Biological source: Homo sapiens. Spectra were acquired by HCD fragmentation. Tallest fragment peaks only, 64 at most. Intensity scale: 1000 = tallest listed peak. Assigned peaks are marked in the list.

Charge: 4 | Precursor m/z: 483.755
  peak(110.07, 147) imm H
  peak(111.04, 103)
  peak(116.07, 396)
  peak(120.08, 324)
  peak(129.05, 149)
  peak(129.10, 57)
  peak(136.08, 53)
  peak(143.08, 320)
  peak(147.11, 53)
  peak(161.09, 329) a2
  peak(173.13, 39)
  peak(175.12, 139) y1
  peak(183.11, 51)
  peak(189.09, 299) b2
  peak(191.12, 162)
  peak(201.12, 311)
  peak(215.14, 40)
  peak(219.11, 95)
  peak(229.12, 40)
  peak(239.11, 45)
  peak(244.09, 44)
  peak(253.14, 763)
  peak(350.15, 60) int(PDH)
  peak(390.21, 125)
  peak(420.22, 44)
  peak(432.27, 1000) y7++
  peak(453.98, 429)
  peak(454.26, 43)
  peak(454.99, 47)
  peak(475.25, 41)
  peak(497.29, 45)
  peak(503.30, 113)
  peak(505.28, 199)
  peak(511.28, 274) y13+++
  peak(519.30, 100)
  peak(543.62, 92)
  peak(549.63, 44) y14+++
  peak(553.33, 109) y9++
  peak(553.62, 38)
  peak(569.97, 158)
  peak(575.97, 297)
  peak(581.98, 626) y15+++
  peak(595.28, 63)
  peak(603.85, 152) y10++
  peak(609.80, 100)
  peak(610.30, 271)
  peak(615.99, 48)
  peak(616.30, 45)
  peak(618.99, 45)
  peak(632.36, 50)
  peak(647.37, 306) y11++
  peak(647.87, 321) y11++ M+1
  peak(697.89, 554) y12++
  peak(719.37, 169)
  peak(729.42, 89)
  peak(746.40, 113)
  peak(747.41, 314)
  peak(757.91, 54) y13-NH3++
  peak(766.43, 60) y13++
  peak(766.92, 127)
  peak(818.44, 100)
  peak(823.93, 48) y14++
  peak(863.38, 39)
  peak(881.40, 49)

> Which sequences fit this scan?
1. STPDHTSTLEPPRLPQR [confident]

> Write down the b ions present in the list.
b2.